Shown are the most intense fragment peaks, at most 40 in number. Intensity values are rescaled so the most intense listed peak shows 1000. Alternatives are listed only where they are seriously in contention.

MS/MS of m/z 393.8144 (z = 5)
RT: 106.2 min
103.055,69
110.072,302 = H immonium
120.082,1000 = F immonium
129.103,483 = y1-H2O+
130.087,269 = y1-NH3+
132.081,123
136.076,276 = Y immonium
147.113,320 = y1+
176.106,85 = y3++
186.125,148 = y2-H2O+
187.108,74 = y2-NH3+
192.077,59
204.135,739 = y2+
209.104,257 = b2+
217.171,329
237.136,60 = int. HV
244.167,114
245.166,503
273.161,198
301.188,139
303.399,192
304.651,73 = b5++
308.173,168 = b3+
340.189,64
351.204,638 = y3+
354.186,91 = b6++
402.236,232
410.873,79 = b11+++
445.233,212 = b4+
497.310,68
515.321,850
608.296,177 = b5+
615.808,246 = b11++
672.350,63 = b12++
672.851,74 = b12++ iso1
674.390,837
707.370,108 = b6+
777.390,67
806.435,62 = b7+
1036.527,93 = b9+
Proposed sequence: AHVHYVVTEHGIASLFGK, very high, 99%
Molecular formula: C91H137N25O24; Monoisotopic mass: 1964.0268 Da; Precursor mass error: +4.5 ppm; Matched intensity: 61%; Cleavages seen: 12 of 17; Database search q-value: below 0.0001; Protein's organism: Drosophila melanogaster; Neutral mass: 1964.036 Da

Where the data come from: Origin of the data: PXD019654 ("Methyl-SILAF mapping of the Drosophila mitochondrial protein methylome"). The biological material was derived from Drosophila melanogaster. The digestion used trypsin. The experiment used HCD for fragmentation.